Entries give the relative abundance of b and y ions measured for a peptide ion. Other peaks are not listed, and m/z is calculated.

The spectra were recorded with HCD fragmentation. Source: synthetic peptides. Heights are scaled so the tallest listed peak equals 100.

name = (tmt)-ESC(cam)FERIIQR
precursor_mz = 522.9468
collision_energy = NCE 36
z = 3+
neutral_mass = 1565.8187
Product m/z	Relative intensity	label
175.12	100	y1+
208.63	1	y3++
265.18	1	y4++
303.18	22	y2+
343.23	42	y5++
359.21	17	b1+
407.75	5	y6++
416.26	46	y3+
446.24	23	b2+
481.28	7	y7++
519.75	72	b6++
529.35	56	y4+
561.30	4	y8++
576.29	41	b7++
604.81	48	y9++
606.28	74	b3+
632.83	58	b8++
685.45	3	y5+
696.86	72	b9++
753.34	35	b4+
882.39	24	b5+

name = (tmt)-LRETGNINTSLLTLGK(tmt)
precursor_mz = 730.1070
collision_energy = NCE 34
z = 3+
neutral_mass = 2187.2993
Product m/z	Relative intensity	label
273.69	1	y3++
314.70	1	b3++
324.22	1	y4++
343.25	4	b1+
376.28	11	y1+
433.30	65	y2+
450.76	4	b6++
507.30	4	b7++
546.38	36	y3+
564.32	18	b8++
614.85	20	b9++
647.43	56	y4+
658.36	52	b10++
714.90	42	b11++
730.44	100	y12++
760.51	26	y5+
771.45	25	b12++
821.97	11	b13++
873.60	6	y6+
878.51	2	b14++
900.51	2	b6+
960.63	5	y7+
1013.59	2	b7+
1061.68	1	y8+
1127.64	2	b8+
1175.72	1	y9+
1315.72	2	b10+
1428.80	2	b11+

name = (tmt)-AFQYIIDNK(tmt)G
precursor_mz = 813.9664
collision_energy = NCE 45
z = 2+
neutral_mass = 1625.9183
Product m/z	Relative intensity	label
301.21	100	b1+
433.30	17	y2+
448.28	53	b2+
547.34	30	y3+
576.33	66	b3+
662.37	12	y4+
739.40	27	b4+
775.45	5	y5+
776.45	6	b9++
852.48	6	b5+
888.54	1	y6+
1051.60	1	y7+
1080.59	1	b7+